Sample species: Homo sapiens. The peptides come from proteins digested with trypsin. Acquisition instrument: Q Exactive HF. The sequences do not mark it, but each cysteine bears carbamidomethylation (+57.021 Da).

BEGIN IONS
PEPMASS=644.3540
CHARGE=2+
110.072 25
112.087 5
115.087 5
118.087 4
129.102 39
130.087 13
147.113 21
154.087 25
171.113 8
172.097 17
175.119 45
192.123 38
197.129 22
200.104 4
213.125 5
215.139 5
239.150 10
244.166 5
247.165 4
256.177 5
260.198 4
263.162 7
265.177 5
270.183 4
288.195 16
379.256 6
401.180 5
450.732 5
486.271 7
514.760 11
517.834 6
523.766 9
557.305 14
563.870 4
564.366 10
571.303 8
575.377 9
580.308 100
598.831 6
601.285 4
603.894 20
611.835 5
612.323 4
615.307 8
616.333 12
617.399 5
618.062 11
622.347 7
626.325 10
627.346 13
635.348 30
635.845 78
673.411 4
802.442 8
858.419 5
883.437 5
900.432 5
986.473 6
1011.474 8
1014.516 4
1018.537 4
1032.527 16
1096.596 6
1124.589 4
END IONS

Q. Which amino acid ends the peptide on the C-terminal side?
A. Lysine [K].

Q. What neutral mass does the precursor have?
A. First m/z − 1.00728, then × 2: 1286.693 Da.

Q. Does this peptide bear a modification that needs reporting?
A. No, there is none to report.

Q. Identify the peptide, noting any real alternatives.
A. VRTEEREQIK
Confidence: secure

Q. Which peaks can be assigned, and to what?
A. Imm-R-17 (112.087) | y1-18 (129.102) | y1-17 (130.087) | y1 (147.113) | b2-17 (239.150) | b2 (256.177) | y2 (260.198) | b7^2 (450.732) | b4 (486.271) | b8^2 (514.760) | b9^2 (571.303) | b5 (615.307) | precursor-18^2 (635.348) | precursor-17^2 (635.845) | y5 (673.411) | y6 (802.442) | b7-17 (883.437) | b8-17 (1011.474) | y8-18 (1014.516) | y8 (1032.527)

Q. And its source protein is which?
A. Keratin, type II cytoskeletal 5 (KRT5, P13647), residues 164 to 173; number of other genes with the same peptide: 1.

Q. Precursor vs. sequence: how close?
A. Taking 644.3544 as the calculated m/z, the error equals -0.6 ppm.

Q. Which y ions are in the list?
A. y1, y2, y5, y6 and y8.